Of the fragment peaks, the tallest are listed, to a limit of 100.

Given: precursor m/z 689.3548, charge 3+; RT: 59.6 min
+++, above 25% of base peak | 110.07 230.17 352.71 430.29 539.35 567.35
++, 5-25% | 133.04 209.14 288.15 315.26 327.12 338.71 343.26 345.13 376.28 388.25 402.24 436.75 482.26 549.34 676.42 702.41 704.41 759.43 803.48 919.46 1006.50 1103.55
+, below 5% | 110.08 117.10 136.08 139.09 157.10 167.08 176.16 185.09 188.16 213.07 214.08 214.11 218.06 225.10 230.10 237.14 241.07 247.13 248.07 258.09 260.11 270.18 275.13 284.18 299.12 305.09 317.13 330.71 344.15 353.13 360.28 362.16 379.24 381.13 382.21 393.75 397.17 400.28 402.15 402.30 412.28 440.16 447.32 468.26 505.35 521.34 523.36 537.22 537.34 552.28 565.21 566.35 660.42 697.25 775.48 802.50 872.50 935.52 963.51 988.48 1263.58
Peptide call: (+229.16)-LSHHVC(+57.02)PSC(+57.02)GYYK(+229.16)
Probability correct: 99%
Precursor mass error: +7.1 ppm
Species: Desulfitobacterium hafniense
Precursor neutral mass: 2065.043 Da
Peak annotations:
b3	567.35
immonium H	110.07
a3	539.35
b2	430.29
b4²⁺	352.71
intact tag	230.17
y1	376.28
b4	704.41
y4	759.43
b1	343.26
b3-H2O	549.34
a4	676.42
y7	1103.55
y3	702.41
y5	919.46
y6	1006.50
b5²⁺	402.24
internal HV-CO	209.14
a1	315.26
internal C(+57.02)PS	345.13
immonium C(cam)	133.04
b6²⁺	482.26
b5	803.48
internal C(+57.02)PS-H2O	327.12
b2-H2O	412.28
immonium Y	136.08
internal HV	237.14
a2	402.30
y8	1263.58
internal PS-CO	157.10
internal C(+57.02)GY	381.13
internal C(+57.02)G	218.06
a5	775.48
internal PS	185.09
internal C(+57.02)P	258.09
internal SC(+57.02)G	305.09
internal PSC(+57.02)G	402.15
b3²⁺	284.18
internal VC(+57.02)	260.11
internal C(+57.02)P-CO	230.10
internal PS-H2O	167.08
a6	935.52
b6	963.51
internal SC(+57.02)	248.07
internal SHH	362.16
internal SH	225.10
internal HH	275.13
internal HH-CO	247.13
internal SHH-H2O	344.15
internal PSC(+57.02)GY	565.21
internal HVC(+57.02)	397.17
y7²⁺	552.28
y6-H2O	988.48

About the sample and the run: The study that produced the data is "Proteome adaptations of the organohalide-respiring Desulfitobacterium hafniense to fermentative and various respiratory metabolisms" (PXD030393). The biological material was derived from Desulfitobacterium hafniense DCB-2. Conditions of this sample: strain: DCB-2; material: cells; extract: OFF-Gel peptide fraction; fraction: 12. Proteolysis was carried out with trypsin. Acquisition details: instrument Orbitrap Fusion Lumos, fragmentation HCD.